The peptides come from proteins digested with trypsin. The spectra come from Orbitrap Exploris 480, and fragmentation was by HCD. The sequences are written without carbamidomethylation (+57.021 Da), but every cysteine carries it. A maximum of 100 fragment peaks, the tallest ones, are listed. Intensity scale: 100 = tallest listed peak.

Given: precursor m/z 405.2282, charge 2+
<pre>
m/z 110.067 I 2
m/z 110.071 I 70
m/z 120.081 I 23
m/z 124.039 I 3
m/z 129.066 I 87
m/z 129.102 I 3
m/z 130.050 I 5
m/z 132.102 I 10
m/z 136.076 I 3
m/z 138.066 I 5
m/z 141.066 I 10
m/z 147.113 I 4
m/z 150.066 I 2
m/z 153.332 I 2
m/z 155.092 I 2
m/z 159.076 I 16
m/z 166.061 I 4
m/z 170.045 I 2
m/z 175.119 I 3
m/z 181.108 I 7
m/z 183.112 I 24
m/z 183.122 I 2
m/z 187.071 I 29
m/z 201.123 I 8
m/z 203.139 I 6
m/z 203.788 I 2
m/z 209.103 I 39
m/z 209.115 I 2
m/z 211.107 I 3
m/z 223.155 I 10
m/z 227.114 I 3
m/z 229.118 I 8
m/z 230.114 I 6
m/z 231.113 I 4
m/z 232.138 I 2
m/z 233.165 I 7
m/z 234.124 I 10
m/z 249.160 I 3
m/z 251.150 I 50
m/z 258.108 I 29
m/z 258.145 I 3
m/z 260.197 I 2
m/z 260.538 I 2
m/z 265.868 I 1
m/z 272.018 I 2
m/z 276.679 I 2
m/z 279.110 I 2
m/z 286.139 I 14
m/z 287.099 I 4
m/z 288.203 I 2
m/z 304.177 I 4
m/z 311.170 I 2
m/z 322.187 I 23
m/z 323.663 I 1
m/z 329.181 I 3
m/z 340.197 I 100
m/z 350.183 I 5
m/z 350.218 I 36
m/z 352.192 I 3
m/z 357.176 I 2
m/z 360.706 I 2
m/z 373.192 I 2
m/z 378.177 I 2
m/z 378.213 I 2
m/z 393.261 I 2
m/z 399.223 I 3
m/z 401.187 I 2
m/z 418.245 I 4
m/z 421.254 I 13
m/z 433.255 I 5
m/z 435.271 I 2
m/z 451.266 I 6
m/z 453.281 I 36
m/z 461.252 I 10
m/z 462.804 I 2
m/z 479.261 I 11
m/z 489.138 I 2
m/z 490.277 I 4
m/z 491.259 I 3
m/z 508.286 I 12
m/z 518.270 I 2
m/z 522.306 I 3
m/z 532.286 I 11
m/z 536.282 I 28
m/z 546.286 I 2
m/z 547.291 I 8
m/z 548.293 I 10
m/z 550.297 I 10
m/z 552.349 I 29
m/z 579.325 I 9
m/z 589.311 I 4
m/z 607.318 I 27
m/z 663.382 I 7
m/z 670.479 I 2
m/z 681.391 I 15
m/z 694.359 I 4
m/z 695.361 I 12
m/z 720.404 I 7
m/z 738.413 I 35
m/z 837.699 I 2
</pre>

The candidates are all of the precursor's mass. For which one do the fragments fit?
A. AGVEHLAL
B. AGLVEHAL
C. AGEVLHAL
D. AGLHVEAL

Option C, AGEVLHAL.

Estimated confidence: 99%
Marked peaks: 132.102 [y1]; 203.139 [y2]; 340.197 [y3]; 453.281 [y4]; 552.349 [y5]; 276.679 [y5++]; 681.391 [y6]; 738.413 [y7]; 129.066 [b2]; 258.108 [b3]; 357.176 [b4]; 607.318 [b6]; 322.187 [y3-H2O]; 435.271 [y4-H2O]; 663.382 [y6-H2O]; 720.404 [y7-H2O]; 360.706 [y7-H2O++]; 589.311 [b6-H2O]; 230.114 [a3]; 329.181 [a4]; 579.325 [a6]; 159.076 [int. GE-CO]; 181.108 [int. HA-CO]; 187.071 [int. GE]; 201.123 [int. EV-CO]; 209.103 [int. HA]; 211.107 [int. EV-H2O]; 223.155 [int. LH-CO]; 229.118 [int. EV]; 251.150 [int. LH]; 286.139 [int. GEV]; 350.218 [int. VLH]; 399.223 [int. GEVL]; 421.254 [int. VLHA]; 479.261 [int. EVLH]; 110.071 [immonium H]